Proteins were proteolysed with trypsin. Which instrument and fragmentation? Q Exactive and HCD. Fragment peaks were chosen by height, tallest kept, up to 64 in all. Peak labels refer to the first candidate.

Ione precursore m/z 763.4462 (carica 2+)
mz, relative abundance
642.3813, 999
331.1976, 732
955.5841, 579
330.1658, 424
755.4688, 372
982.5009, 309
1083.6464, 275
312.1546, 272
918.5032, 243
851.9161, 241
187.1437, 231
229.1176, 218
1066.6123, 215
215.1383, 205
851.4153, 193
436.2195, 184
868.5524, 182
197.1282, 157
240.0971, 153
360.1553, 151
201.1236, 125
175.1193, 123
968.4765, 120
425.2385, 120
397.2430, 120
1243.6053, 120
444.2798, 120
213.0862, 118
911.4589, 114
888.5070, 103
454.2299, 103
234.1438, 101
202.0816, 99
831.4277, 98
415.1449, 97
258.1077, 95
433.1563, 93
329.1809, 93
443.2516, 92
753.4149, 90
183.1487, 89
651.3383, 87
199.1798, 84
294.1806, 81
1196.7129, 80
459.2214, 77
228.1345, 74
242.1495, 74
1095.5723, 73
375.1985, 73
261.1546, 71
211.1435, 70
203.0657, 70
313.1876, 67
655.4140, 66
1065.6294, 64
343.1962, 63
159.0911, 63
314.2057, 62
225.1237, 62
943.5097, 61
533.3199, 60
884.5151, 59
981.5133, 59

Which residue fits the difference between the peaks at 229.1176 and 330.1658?
Here the gap is 101.0482, a match for threonine (T) with its residue mass of 101.0477.

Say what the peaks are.
183.1487 -> LP-CO internal | 187.1437 -> TL-CO internal | 197.1282 -> TL-H2O internal | 201.1236 -> a(2) | 211.1435 -> LP internal | 215.1383 -> TL internal | 229.1176 -> b(2) | 234.1438 -> y(2) | 242.1495 -> LQ internal | 312.1546 -> b(3)-H2O | 313.1876 -> y(3)-H2O | 314.2057 -> SLL internal | 329.1809 -> LQS internal | 330.1658 -> b(3) | 331.1976 -> y(3) | 343.1962 -> TLQ internal | 425.2385 -> b(4)-H2O | 443.2516 -> b(4) | 444.2798 -> y(4) | 533.3199 -> y(10)-H2O 2+ | 642.3813 -> y(6) | 753.4149 -> b(7)-H2O | 755.4688 -> y(7) | 868.5524 -> y(8) | 884.5151 -> b(8) | 955.5841 -> y(9) | 1065.6294 -> y(10)-H2O | 1066.6123 -> y(10)-NH3 | 1083.6464 -> y(10) | 1196.7129 -> y(11)

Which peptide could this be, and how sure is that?
LDTLQSLLPTLPSK
Chance of being right: 99%
Probably co-isolated: EQLTIPDFVFQHDLEVNGGK, 3+, precursor 762.72. Ions: 258.1077 -> b(2) | 261.1546 -> y(3) | 375.1985 -> y(4) | 968.4765 -> y(9) | 1243.6053 -> y(11)